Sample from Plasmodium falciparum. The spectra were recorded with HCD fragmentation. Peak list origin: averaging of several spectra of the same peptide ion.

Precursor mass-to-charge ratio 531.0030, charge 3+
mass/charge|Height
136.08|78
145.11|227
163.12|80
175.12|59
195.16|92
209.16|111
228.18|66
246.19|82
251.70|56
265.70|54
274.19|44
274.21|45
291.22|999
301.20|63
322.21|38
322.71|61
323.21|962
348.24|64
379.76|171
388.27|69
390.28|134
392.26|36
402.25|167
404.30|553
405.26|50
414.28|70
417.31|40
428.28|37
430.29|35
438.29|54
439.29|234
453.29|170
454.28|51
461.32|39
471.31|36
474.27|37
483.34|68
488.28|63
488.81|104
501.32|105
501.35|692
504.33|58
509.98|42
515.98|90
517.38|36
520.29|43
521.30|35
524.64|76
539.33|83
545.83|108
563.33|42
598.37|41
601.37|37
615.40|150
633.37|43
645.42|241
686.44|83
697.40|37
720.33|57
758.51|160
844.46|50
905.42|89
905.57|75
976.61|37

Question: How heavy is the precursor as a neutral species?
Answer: From (m/z − 1.00728) × 3 we get 1589.987 Da.

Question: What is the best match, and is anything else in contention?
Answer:
#1 [+144.1021]-K[+144.1021]IDLFANPLK[+144.1021]: firm, 99%

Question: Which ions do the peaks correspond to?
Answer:
mz,ion
291.22,y1
404.30,y2
501.35,y3
615.40,y4
686.44,y5
417.31,b1
209.16,b1^2+
265.70,b2^2+
645.42,b3
323.21,b3^2+
758.51,b4
379.76,b4^2+
905.57,b5
453.29,b5^2+
976.61,b6
488.81,b6^2+
545.83,b7^2+
274.19,y1-NH3
483.34,y3-H2O
598.37,y4-NH3
145.11,cleaved tag

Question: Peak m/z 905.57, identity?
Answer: The peak at m/z 905.57 is b5: the first 5 residues (KIDLF), charge 1+.

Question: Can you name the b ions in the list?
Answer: b1, b2, b3, b4, b5, b6 and b7.

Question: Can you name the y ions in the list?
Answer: y1, y2, y3, y4 and y5.